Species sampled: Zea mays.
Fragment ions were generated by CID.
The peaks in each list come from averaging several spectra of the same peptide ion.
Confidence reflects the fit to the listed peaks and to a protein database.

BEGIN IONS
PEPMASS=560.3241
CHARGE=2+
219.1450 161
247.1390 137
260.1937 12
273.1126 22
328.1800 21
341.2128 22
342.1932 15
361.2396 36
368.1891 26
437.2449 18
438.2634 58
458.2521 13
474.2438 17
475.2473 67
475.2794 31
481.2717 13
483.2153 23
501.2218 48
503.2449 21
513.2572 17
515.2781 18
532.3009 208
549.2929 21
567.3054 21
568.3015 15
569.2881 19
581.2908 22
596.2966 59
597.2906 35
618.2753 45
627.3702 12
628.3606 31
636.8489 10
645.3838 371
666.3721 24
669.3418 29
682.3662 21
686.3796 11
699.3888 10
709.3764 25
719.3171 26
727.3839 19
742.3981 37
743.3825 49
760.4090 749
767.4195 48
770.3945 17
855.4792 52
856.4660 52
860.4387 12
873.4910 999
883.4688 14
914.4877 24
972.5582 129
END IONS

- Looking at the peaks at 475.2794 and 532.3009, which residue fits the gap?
  Delta = 57.0215; match: glycine (G) (residue mass 57.0215).

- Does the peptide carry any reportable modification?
  No, there is none to report.

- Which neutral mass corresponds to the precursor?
  1118.634 Da, i.e. (m/z − 1.00728) × 2.

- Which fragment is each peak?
  260.1937: y(2) +LK
361.2396: y(3) +T
475.2794: y(4) +N
532.3009: y(5) +G
645.3838: y(6) +I
760.4090: y(7) +D
873.4910: y(8) +I
437.2449: y(8)++
972.5582: y(9) +V
247.1390: b(2) +FV
475.2473: b(4) +ID
860.4387: b(8)
458.2521: y(4)-NH3
515.2781: y(5)-NH3
627.3702: y(6)-H2O
628.3606: y(6)-NH3
742.3981: y(7)-H2O
743.3825: y(7)-NH3
855.4792: y(8)-H2O
856.4660: y(8)-NH3
219.1450: a(2)
273.1126: int. GNT
328.1800: int. VID
342.1932: int. IDI

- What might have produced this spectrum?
  FVIDIGNTLK
Probability: 99%
Also possible: none found

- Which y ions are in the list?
  y2, y3, y4, y5, y6, y7, y8 and y9.

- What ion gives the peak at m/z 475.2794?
  What appears at m/z 475.2794 is y(4), namely the last 4 residues (NTLK), charge 1+.

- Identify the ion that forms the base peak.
  For m/z 873.4910, the assignment is y(8): the last 8 residues (IDIGNTLK), charge 1+.